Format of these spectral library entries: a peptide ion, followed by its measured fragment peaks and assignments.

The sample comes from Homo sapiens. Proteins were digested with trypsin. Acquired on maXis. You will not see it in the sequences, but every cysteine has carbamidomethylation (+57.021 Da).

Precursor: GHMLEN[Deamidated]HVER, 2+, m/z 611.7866
m/z: 289.031, abundance: 6
m/z: 297.106, abundance: 6
m/z: 299.141, abundance: 7
m/z: 308.120, abundance: 7, ann: b3-H2O
m/z: 326.128, abundance: 46, ann: b3
m/z: 378.930, abundance: 6
m/z: 404.219, abundance: 12
m/z: 422.999, abundance: 7
m/z: 423.199, abundance: 6
m/z: 440.219, abundance: 12, ann: y7-H2O^2+
m/z: 459.176, abundance: 19
m/z: 463.135, abundance: 7
m/z: 465.171, abundance: 6
m/z: 468.768, abundance: 6
m/z: 474.675, abundance: 12
m/z: 481.203, abundance: 8, ann: int EN[Deamidated]HV
m/z: 496.790, abundance: 6
m/z: 510.700, abundance: 6
m/z: 517.768, abundance: 6
m/z: 521.299, abundance: 9
m/z: 540.289, abundance: 100, ann: y4
m/z: 545.781, abundance: 9
m/z: 552.319, abundance: 12
m/z: 555.279, abundance: 9
m/z: 561.332, abundance: 14
m/z: 568.260, abundance: 17, ann: b5
m/z: 578.778, abundance: 9
m/z: 594.263, abundance: 65
m/z: 602.793, abundance: 7
m/z: 604.778, abundance: 11
m/z: 621.263, abundance: 6
m/z: 648.250, abundance: 7
m/z: 654.325, abundance: 7
m/z: 655.319, abundance: 69, ann: y5
m/z: 657.319, abundance: 10
m/z: 684.293, abundance: 9
m/z: 691.287, abundance: 6
m/z: 693.309, abundance: 6
m/z: 764.396, abundance: 9
m/z: 784.365, abundance: 33, ann: y6
m/z: 786.368, abundance: 14
m/z: 792.410, abundance: 10
m/z: 854.471, abundance: 6
m/z: 877.418, abundance: 35
m/z: 895.444, abundance: 7
m/z: 897.458, abundance: 41, ann: y7
m/z: 899.399, abundance: 13
m/z: 942.518, abundance: 6
m/z: 960.552, abundance: 7
m/z: 1009.458, abundance: 6
m/z: 1011.386, abundance: 7
m/z: 1027.490, abundance: 15
m/z: 1028.475, abundance: 89, ann: y8
m/z: 1031.480, abundance: 17
m/z: 1160.478, abundance: 21
m/z: 1165.542, abundance: 35, ann: y9
m/z: 1170.510, abundance: 43
m/z: 1188.531, abundance: 100
m/z: 1203.575, abundance: 22
m/z: 1206.564, abundance: 37
m/z: 1219.612, abundance: 14
m/z: 1225.612, abundance: 33
m/z: 1424.684, abundance: 10
m/z: 1569.710, abundance: 6
How sure: 99%

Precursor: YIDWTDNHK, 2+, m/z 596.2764
m/z: 130.051, abundance: 4
m/z: 235.104, abundance: 6
m/z: 249.159, abundance: 14, ann: a2
m/z: 268.166, abundance: 6
m/z: 302.111, abundance: 6
m/z: 324.135, abundance: 7
m/z: 392.187, abundance: 13, ann: b3
m/z: 398.218, abundance: 10, ann: y3
m/z: 412.105, abundance: 5
m/z: 418.199, abundance: 8
m/z: 420.730, abundance: 7
m/z: 430.225, abundance: 6
m/z: 441.173, abundance: 5
m/z: 446.219, abundance: 6
m/z: 458.206, abundance: 13, ann: y7^2+
m/z: 466.762, abundance: 6
m/z: 469.183, abundance: 7
m/z: 476.234, abundance: 5
m/z: 491.204, abundance: 5
m/z: 504.249, abundance: 5
m/z: 540.752, abundance: 5
m/z: 574.980, abundance: 12
m/z: 587.808, abundance: 16
m/z: 589.499, abundance: 6
m/z: 598.815, abundance: 11
m/z: 602.853, abundance: 6
m/z: 614.294, abundance: 48, ann: y5
m/z: 617.336, abundance: 5
m/z: 621.341, abundance: 7
m/z: 646.334, abundance: 29
m/z: 655.257, abundance: 4
m/z: 670.387, abundance: 4
m/z: 677.875, abundance: 6
m/z: 704.362, abundance: 15
m/z: 712.144, abundance: 4
m/z: 747.862, abundance: 4
m/z: 749.297, abundance: 6
m/z: 764.345, abundance: 5
m/z: 769.294, abundance: 5
m/z: 777.356, abundance: 4
m/z: 781.363, abundance: 6
m/z: 800.361, abundance: 26, ann: y6
m/z: 825.454, abundance: 8
m/z: 853.410, abundance: 5
m/z: 897.376, abundance: 4, ann: y7-H2O
m/z: 898.378, abundance: 15, ann: y7-NH3
m/z: 915.397, abundance: 98, ann: y7
m/z: 926.333, abundance: 6
m/z: 945.962, abundance: 6
m/z: 955.459, abundance: 7
m/z: 965.442, abundance: 4
m/z: 993.422, abundance: 5
m/z: 1027.487, abundance: 15
m/z: 1029.476, abundance: 17
m/z: 1032.522, abundance: 11
m/z: 1049.558, abundance: 5
m/z: 1091.478, abundance: 5
m/z: 1148.646, abundance: 13
m/z: 1172.576, abundance: 24
m/z: 1175.555, abundance: 21
m/z: 1178.628, abundance: 11
m/z: 1191.560, abundance: 62, ann: parent
m/z: 1193.631, abundance: 100
m/z: 1371.731, abundance: 5
How sure: 95%